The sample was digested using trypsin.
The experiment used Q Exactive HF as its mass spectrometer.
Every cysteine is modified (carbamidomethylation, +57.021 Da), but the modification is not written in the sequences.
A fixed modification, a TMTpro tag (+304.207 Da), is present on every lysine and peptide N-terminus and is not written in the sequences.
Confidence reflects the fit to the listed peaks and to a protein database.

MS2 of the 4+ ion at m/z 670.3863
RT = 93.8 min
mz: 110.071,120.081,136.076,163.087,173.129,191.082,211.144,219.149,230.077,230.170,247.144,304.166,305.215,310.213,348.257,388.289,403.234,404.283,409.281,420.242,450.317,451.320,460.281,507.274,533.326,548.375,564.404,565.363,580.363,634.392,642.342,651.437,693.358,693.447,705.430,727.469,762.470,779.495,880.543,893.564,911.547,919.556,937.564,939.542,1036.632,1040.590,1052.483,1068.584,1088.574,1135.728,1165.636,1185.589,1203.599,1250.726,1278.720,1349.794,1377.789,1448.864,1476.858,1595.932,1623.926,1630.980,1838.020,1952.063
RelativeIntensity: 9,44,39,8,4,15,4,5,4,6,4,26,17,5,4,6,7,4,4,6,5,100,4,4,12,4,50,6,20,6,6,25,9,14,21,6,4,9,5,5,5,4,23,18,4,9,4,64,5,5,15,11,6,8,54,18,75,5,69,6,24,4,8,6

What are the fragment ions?
- imm H, 110.07
- imm F, 120.08
- imm Y, 136.08
- internal-PL, 211.14
- internal-VF-CO, 219.15
- internal-DN, 230.08
- internal-VF, 247.14
- cleaved tag, 305.22
- internal-PLV, 310.21
- b1, 404.28
- internal-PLVV, 409.28
- y1, 451.32
- y2, 564.40
- b3, 634.39
- b4, 705.43
- y3, 727.47
- a6, 911.55
- b6, 939.54
- a7, 1040.59
- b7, 1068.58
- b8, 1165.64
- a9, 1250.73
- b9, 1278.72
- a10, 1349.79
- b10, 1377.79
- a11, 1448.86
- b11, 1476.86
- a12, 1595.93
- b12, 1623.93
- b14, 1838.02
- b15, 1952.06

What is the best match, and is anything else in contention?
VVMAPHEPLVVFVDNYIK, 99%

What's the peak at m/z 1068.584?
Peak at m/z 1068.584, assigned b7: the first 7 residues (VVMAPHE), charge 1+.

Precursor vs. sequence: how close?
theoretical_mz=670.3863; error=-0.1 ppm.

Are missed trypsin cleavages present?
The peptide contains none.

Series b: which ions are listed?
b1, b3, b4, b6, b7, b8, b9, b10, b11, b12, b14 and b15.